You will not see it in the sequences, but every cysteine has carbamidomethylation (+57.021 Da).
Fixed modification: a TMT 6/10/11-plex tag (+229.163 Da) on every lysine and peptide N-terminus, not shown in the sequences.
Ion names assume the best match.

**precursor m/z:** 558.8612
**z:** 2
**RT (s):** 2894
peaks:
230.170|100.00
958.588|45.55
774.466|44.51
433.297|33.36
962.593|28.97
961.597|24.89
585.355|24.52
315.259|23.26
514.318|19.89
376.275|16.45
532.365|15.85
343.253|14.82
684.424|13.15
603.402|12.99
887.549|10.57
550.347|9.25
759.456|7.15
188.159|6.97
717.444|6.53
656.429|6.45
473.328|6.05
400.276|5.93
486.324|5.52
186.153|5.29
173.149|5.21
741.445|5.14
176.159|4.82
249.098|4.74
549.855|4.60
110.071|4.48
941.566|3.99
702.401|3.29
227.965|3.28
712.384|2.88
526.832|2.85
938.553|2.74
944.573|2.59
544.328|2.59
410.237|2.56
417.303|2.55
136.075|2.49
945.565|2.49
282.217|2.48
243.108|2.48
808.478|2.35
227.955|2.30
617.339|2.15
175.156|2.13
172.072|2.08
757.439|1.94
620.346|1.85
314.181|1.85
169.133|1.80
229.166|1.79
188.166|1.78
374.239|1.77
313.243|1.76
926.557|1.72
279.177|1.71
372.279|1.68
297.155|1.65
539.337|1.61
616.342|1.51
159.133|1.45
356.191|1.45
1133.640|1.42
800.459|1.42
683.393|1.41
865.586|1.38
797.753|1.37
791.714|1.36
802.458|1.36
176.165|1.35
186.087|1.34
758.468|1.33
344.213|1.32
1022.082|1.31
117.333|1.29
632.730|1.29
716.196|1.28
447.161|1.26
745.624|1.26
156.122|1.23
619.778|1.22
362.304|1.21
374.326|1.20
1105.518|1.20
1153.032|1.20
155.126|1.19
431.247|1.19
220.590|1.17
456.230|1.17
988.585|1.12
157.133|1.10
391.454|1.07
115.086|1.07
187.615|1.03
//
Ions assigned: {"int(GN)": 172.072, "int(NA)": 186.087, "tag ion": 230.170, "int(GNA)": 243.108, "a1": 315.259, "b1": 343.253, "a2": 372.279, "y1": 376.275, "b2": 400.276, "y2": 433.297, "a3": 486.324, "b3": 514.318, "y3": 532.365, "precursor-H2O^2": 549.855, "precursor-NH3^2": 550.347, "b4": 585.355, "y4": 603.402, "a5": 656.429, "b5": 684.424, "y5": 717.444, "b6": 741.445, "y6-NH3": 757.439, "y6": 774.466}
Match: IGNAVGK
Estimated probability: 99%
Modified residues: only the fixed ones
Calculated mass: 1115.7068 Da
Error: +0.9 ppm
Matched intensity: 59%
Neutral mass: 1115.708 Da
Order taken from the database: none

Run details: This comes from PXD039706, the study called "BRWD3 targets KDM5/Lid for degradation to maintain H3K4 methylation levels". Sample organism: Drosophila melanogaster. Experimental condition: material: embryos; time: 18-24 h after egg laying; extract: anti-HA immunoprecipitation; mixed conditions: BRWD3-HA IP and Oregon-R control IP, 3 replicates each. Protein digestion was performed with trypsin. Mass spectrometer: Orbitrap Fusion. Fragmentation method: HCD.